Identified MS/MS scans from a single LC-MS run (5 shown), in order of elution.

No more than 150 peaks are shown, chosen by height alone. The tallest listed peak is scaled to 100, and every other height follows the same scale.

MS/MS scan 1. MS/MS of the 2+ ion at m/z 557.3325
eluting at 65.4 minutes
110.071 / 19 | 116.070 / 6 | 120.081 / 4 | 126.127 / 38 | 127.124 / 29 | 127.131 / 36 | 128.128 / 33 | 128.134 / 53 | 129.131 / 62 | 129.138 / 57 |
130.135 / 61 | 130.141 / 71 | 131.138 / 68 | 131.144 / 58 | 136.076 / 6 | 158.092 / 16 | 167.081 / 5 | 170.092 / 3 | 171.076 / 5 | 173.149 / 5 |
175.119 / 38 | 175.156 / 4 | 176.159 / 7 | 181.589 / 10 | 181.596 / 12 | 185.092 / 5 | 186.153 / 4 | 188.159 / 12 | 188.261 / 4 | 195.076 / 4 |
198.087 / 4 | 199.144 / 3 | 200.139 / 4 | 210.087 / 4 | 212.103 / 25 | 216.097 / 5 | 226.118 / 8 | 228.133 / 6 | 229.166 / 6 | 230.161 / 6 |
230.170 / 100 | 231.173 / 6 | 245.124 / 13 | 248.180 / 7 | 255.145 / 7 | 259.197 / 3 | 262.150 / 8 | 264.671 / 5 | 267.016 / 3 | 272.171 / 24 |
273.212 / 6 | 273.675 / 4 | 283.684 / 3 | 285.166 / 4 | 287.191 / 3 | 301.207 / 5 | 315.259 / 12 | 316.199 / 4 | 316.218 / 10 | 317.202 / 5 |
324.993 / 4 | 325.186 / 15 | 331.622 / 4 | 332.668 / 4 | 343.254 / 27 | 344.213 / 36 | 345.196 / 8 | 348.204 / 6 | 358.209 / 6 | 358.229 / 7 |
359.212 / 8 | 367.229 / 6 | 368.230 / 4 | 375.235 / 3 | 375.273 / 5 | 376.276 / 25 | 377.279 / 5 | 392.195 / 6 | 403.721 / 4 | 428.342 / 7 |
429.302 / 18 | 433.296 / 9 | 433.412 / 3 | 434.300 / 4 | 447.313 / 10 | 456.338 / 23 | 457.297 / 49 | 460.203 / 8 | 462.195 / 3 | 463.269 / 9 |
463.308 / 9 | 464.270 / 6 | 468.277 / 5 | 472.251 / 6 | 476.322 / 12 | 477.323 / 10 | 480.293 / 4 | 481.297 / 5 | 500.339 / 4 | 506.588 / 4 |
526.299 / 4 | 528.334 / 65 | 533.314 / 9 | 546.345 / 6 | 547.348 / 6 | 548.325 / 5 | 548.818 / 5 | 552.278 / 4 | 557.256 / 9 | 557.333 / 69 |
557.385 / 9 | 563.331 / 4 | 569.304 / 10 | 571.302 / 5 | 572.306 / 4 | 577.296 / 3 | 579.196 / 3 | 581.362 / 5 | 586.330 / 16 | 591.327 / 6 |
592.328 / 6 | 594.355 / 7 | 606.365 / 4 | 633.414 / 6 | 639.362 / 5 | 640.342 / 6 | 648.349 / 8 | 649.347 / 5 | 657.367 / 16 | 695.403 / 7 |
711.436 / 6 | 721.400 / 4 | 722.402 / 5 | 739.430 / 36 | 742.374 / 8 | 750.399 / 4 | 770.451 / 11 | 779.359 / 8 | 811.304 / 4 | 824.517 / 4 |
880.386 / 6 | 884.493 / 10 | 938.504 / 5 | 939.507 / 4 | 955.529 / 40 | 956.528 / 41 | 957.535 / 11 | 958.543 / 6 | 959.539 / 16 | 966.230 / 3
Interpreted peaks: 175.119 (y1 +R); 262.150 (y2 +S); 375.235 (y3 +I); 586.330 (y5 +PN); 657.367 (y6 +A); 770.451 (y7 +I); 344.213 (b1 +(+229.16)-N); 457.297 (b2 +I); 528.334 (b3 +A); 739.430 (b5 +PN); 158.092 (y1-NH3); 245.124 (y2-NH3); 358.209 (y3-NH3); 472.251 (y4-NH3); 569.304 (y5-NH3); 639.362 (y6-H2O); 640.342 (y6-NH3); 722.402 (b5-NH3); 316.218 (a1); 429.302 (a2); 500.339 (a3); 711.436 (a5); 548.325 (parent-H2O^2); 548.818 (parent-NH3^2); 557.333 (parent^2); 325.186 (internal PNI); 230.170 (whole tag); 126.127 (reporter ion); 127.124 (reporter ion); 127.131 (reporter ion); 128.128 (reporter ion); 128.134 (reporter ion); 129.131 (reporter ion); 129.138 (reporter ion); 130.135 (reporter ion); 130.141 (reporter ion); 131.138 (reporter ion); 131.144 (reporter ion); 231.173 (whole tag M+1)
Assignment: (+229.16)-NIAPNISR (99%)
Protein: Serrate RNA effector molecule homolog (SRRT, A0A0B8S002)
Likely also present: (+229.16)-SFQGTTSQETK(+229.16), 3+, precursor 557.97. Ions: 376.276 (y1); 464.270 (b2); 477.323 (y2); 592.328 (b3); 606.365 (y3); 649.347 (b4); 750.399 (b5)

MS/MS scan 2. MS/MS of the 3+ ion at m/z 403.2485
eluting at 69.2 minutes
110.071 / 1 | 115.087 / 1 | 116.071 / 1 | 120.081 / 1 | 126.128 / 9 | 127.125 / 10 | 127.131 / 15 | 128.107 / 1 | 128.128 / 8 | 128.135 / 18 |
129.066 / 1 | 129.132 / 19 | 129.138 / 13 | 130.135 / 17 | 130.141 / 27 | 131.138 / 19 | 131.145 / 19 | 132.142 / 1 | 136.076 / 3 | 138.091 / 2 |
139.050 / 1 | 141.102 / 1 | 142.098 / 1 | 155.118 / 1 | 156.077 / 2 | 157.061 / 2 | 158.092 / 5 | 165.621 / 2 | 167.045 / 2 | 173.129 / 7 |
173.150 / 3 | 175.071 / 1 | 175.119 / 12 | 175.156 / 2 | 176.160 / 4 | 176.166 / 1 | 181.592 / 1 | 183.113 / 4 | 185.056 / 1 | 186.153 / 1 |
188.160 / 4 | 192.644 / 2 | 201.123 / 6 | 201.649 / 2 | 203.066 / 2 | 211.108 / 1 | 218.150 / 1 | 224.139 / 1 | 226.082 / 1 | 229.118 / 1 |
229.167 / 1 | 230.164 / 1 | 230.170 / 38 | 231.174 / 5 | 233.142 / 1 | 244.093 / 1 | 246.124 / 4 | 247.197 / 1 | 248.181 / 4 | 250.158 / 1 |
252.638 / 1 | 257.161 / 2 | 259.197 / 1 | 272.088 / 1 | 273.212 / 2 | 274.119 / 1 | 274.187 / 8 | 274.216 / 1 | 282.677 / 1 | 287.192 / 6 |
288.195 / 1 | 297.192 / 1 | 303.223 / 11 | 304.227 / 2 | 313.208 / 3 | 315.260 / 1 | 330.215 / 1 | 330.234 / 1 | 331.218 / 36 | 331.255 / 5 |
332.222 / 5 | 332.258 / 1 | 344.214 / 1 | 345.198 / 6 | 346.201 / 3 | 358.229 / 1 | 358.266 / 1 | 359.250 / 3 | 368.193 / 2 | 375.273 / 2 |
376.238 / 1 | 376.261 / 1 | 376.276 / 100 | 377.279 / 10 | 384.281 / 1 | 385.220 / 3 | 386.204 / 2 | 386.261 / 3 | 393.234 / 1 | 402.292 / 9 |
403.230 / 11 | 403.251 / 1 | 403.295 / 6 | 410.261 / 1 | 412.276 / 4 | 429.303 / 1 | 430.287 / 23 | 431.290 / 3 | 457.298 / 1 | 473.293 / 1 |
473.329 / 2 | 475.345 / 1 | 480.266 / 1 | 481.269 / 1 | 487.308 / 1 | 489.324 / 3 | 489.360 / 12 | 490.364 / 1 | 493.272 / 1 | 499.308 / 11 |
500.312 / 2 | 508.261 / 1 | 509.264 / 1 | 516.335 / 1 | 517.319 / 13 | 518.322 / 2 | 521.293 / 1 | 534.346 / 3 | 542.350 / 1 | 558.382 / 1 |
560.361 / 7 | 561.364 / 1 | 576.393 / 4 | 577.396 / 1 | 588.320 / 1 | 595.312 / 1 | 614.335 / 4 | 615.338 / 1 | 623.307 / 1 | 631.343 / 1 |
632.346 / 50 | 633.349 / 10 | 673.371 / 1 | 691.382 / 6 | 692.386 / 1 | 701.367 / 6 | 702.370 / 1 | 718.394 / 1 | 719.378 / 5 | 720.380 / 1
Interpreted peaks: 376.276 (y1 +K(+229.16)); 489.360 (y2 +I); 576.393 (y3 +S); 331.218 (b1 +(+229.16)-T); 430.287 (b2 +V); 517.319 (b3 +S); 632.346 (b4 +D); 719.378 (b5 +S); 358.266 (y1-H2O); 359.250 (y1-NH3); 558.382 (y3-H2O); 412.276 (b2-H2O); 499.308 (b3-H2O); 614.335 (b4-H2O); 701.367 (b5-H2O); 303.223 (a1); 489.324 (a3); 691.382 (a5); 403.251 (parent^3); 173.129 (internal SI-CO); 175.071 (internal SD-CO); 183.113 (internal SI-H2O); 185.056 (internal SD-H2O); 201.123 (internal SI); 203.066 (internal SD); 230.170 (whole tag); 126.128 (reporter ion); 127.125 (reporter ion); 127.131 (reporter ion); 128.128 (reporter ion); 128.135 (reporter ion); 129.132 (reporter ion); 129.138 (reporter ion); 130.135 (reporter ion); 130.141 (reporter ion); 131.138 (reporter ion); 131.145 (reporter ion); 132.142 (reporter ion M+1); 231.174 (whole tag M+1); 304.227 (a1 M+1); 332.222 (b1 M+1); 377.279 (y1 M+1); 431.290 (b2 M+1); 490.364 (y2 M+1); 500.312 (b3-H2O M+1); 518.322 (b3 M+1); 577.396 (y3 M+1); 615.338 (b4-H2O M+1); 633.349 (b4 M+1); 692.386 (a5 M+1); 702.370 (b5-H2O M+1); 720.380 (b5 M+1)
Assignment: (+229.16)-TVSDSIK(+229.16) (99%)

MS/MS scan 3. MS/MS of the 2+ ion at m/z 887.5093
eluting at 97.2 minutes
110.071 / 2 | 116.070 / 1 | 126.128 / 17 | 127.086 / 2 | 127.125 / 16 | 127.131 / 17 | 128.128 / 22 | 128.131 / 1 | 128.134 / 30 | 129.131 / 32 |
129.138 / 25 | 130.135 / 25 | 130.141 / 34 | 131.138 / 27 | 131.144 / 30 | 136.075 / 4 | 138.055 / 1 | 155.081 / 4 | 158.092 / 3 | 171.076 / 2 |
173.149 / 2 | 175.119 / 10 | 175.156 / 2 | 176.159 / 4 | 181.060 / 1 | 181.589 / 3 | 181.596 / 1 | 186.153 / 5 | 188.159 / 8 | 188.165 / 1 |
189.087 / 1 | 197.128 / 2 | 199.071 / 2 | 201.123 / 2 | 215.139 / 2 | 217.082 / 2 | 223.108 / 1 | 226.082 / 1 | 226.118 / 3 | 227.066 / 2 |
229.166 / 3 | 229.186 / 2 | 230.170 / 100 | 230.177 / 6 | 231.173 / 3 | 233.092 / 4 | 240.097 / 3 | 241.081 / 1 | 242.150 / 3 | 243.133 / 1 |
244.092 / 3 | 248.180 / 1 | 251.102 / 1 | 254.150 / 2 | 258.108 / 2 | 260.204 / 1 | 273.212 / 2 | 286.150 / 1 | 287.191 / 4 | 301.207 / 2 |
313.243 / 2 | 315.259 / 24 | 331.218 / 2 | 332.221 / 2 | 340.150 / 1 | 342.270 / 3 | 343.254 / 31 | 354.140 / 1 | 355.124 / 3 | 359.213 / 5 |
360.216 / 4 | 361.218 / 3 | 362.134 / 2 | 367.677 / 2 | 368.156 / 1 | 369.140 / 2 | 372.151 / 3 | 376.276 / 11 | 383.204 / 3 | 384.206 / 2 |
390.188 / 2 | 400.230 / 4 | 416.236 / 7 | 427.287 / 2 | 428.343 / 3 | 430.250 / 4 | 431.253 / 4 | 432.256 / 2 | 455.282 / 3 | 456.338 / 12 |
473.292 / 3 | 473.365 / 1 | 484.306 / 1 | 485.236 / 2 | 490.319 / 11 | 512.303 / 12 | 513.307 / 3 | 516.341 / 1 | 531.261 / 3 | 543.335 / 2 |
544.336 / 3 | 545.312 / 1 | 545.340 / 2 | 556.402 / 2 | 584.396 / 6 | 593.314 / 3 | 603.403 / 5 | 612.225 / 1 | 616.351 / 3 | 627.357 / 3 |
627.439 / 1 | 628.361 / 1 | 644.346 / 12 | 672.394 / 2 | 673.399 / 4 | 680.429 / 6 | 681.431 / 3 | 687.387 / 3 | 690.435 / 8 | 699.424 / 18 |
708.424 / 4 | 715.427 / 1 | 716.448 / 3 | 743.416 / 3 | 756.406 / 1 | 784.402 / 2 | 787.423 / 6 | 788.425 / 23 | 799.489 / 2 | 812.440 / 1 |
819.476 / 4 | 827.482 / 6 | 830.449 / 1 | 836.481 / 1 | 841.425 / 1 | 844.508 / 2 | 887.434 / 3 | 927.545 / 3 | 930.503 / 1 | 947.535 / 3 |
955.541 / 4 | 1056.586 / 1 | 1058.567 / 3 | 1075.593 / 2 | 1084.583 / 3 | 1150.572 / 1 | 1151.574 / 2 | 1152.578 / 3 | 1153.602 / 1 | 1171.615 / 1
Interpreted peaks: 376.276 (y1 +K(+229.16)); 490.319 (y2 +N); 603.403 (y3 +L); 690.435 (y4 +S); 819.476 (y5 +E); 947.535 (y6 +Q); 1075.593 (y7 +Q); 343.254 (b1 +(+229.16)-I); 456.338 (b2 +I); 584.396 (b3 +Q); 699.424 (b4 +D); 827.482 (b5 +Q); 955.541 (b6 +Q); 1084.583 (b7 +E); 1171.615 (b8 +S); 473.292 (y2-NH3); 930.503 (y6-NH3); 1058.567 (y7-NH3); 1153.602 (b8-H2O); 315.259 (a1); 428.343 (a2); 556.402 (a3); 799.489 (a5); 927.545 (a6); 1056.586 (a7); 372.151 (internal QDQ); 485.236 (internal IQDQ); 230.170 (whole tag); 126.128 (reporter ion); 127.125 (reporter ion); 127.131 (reporter ion); 128.128 (reporter ion); 128.131 (reporter ion); 128.134 (reporter ion); 129.131 (reporter ion); 129.138 (reporter ion); 130.135 (reporter ion); 130.141 (reporter ion); 131.138 (reporter ion); 131.144 (reporter ion); 231.173 (whole tag M+1)
Assignment: (+229.16)-IIQDQQESLNK(+229.16) (99%)

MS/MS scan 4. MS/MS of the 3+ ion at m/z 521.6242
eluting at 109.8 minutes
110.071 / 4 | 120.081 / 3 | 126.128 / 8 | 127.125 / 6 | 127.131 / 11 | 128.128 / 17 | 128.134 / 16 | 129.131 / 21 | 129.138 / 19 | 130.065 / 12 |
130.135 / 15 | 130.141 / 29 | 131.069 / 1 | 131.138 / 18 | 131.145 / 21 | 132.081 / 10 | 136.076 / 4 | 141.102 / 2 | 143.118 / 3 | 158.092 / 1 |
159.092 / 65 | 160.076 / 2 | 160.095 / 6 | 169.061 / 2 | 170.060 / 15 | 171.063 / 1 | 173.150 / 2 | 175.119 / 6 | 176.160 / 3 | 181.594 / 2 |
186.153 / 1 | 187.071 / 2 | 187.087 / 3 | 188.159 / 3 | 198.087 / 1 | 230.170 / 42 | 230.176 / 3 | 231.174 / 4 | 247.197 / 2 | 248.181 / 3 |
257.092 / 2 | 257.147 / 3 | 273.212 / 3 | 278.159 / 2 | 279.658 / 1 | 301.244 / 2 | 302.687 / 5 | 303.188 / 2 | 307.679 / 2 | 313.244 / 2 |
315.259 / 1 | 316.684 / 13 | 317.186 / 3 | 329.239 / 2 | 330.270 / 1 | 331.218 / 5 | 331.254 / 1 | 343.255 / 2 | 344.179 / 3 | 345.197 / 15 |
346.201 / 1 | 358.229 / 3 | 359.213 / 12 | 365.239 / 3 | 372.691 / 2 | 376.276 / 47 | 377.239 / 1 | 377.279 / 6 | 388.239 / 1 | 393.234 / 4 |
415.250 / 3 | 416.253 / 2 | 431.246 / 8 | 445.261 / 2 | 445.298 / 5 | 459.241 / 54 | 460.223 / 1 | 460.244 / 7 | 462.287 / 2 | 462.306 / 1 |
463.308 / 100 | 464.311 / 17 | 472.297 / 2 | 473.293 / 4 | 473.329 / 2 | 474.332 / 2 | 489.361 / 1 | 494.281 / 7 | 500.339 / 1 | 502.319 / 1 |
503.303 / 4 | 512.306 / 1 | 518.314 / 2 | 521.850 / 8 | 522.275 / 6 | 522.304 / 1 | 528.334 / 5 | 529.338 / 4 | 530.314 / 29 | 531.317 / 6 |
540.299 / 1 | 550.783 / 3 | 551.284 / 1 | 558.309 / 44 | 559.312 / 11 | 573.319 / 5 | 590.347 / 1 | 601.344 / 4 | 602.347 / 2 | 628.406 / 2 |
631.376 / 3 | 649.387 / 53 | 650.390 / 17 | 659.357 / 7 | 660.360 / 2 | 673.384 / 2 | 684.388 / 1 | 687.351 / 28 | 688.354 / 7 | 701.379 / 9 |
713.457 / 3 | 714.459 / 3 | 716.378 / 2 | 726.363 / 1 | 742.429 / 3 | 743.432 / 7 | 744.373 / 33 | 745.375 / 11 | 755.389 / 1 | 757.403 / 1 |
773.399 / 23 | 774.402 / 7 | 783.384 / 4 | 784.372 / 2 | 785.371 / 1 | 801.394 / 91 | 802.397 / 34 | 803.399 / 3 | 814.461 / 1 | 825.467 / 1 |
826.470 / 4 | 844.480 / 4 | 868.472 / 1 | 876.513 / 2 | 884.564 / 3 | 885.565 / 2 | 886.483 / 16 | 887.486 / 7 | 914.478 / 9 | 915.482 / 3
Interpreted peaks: 376.276 (y1 +K(+229.16)); 463.308 (y2 +S); 649.387 (y3 +W); 876.513 (y6 +GGI); 345.197 (b1 +(+229.16)-D); 459.241 (b2 +N); 558.309 (b3 +V); 687.351 (b4 +E); 744.373 (b5 +G); 801.394 (b6 +G); 914.478 (b7 +I); 445.298 (y2-H2O); 631.376 (y3-H2O); 316.684 (y3-NH3^2); 494.281 (y7-H2O^2); 540.299 (b3-H2O); 726.363 (b5-H2O); 783.384 (b6-H2O); 784.372 (b6-NH3); 431.246 (a2); 530.314 (a3); 659.357 (a4); 716.378 (a5); 773.399 (a6); 886.483 (a7); 169.061 (internal EG-H2O); 187.071 (internal EG); 159.092 (immonium W); 230.170 (whole tag); 126.128 (reporter ion); 127.125 (reporter ion); 127.131 (reporter ion); 128.128 (reporter ion); 128.134 (reporter ion); 129.131 (reporter ion); 129.138 (reporter ion); 130.135 (reporter ion); 130.141 (reporter ion); 131.138 (reporter ion); 131.145 (reporter ion); 160.095 (immonium W M+1); 231.174 (whole tag M+1); 317.186 (y3-NH3^2 M+1); 346.201 (b1 M+1); 377.279 (y1 M+1); 460.244 (b2 M+1); 464.311 (y2 M+1); 531.317 (a3 M+1); 559.312 (b3 M+1); 650.390 (y3 M+1); 660.360 (a4 M+1); 688.354 (b4 M+1); 745.375 (b5 M+1); 774.402 (a6 M+1); 785.371 (b6-NH3 M+1); 802.397 (b6 M+1); 803.399 (b6 M+2); 887.486 (a7 M+1); 915.482 (b7 M+1)
Assignment: (+229.16)-DNVEGGIWSK(+229.16) (99%)

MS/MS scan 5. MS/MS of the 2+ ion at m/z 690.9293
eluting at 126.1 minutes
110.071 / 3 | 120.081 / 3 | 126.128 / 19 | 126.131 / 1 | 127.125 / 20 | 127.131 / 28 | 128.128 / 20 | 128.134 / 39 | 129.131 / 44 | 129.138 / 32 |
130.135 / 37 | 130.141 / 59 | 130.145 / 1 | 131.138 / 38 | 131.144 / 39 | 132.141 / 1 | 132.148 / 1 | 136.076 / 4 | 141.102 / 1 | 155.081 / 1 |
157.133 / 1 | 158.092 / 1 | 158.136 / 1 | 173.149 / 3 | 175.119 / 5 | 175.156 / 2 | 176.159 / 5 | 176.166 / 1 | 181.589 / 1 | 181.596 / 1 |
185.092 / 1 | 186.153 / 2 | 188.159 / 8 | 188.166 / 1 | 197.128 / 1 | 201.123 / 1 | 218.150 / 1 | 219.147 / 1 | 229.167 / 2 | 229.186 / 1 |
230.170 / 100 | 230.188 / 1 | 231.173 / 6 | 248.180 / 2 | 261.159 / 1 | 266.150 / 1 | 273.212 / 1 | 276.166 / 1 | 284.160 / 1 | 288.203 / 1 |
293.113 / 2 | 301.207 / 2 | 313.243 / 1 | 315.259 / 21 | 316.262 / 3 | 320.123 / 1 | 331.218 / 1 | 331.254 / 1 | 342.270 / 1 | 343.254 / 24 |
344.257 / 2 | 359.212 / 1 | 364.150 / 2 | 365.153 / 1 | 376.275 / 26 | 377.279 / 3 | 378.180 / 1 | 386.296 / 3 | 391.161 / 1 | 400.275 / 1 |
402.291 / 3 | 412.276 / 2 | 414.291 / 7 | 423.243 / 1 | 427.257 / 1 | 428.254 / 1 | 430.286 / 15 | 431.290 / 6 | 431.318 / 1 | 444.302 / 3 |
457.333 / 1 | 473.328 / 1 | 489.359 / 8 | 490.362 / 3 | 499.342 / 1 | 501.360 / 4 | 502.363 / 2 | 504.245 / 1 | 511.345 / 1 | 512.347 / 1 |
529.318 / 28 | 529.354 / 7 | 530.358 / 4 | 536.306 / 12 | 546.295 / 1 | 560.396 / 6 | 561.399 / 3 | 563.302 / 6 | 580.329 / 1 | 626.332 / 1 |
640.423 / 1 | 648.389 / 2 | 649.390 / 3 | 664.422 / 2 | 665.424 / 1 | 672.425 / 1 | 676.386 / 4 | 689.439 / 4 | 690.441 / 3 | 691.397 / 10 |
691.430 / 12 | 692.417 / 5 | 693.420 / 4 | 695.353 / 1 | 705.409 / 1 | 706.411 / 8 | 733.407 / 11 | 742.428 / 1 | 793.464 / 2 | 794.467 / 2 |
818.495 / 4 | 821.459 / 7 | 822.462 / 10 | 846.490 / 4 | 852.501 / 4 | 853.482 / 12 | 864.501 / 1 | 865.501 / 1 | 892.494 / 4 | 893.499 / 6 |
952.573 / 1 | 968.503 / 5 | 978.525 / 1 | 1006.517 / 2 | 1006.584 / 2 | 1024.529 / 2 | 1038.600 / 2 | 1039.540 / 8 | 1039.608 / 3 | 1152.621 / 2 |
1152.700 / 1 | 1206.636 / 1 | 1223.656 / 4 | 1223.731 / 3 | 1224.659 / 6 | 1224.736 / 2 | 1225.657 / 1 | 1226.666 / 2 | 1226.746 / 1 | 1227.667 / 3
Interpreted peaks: 376.275 (y1 +K(+229.16)); 489.359 (y2 +L); 560.396 (y3 +A); 852.501 (y5 +YE); 1038.600 (y7 +SV); 343.254 (b1 +(+229.16)-L); 430.286 (b2 +S); 529.354 (b3 +V); 821.459 (b5 +YE); 892.494 (b6 +A); 412.276 (b2-H2O); 511.345 (b3-H2O); 315.259 (a1); 402.291 (a2); 501.360 (a3); 793.464 (a5); 864.501 (a6); 364.150 (internal YEA); 136.076 (immonium Y); 230.170 (whole tag); 126.128 (reporter ion); 126.131 (reporter ion); 127.125 (reporter ion); 127.131 (reporter ion); 128.128 (reporter ion); 128.134 (reporter ion); 129.131 (reporter ion); 129.138 (reporter ion); 130.135 (reporter ion); 130.141 (reporter ion); 130.145 (reporter ion); 131.138 (reporter ion); 131.144 (reporter ion); 132.141 (reporter ion M+1); 132.148 (reporter ion M+1); 231.173 (whole tag M+1); 316.262 (a1 M+1); 344.257 (b1 M+1); 365.153 (internal YEA M+1); 377.279 (y1 M+1); 431.290 (b2 M+1); 490.362 (y2 M+1); 502.363 (a3 M+1); 530.358 (b3 M+1); 561.399 (y3 M+1)
Assignment: (+229.16)-LSVYEALK(+229.16) (99%)
Likely also present: (+229.16)-IADFGLC(+57.02)K(+229.16), 2+, precursor 691.40. Ions: 414.291 (b2); 529.318 (b3); 536.306 (y2); 649.390 (y3); 676.386 (b4); 706.411 (y4); 733.407 (b5); 846.490 (b6); 853.482 (y5); 968.503 (y6); 1006.517 (b7); 1039.540 (y7)

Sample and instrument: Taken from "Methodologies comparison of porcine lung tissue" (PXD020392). The origin of the sample is Sus scrofa domesticus. The digestion used trypsin. Instrument: Orbitrap Fusion Lumos, HCD.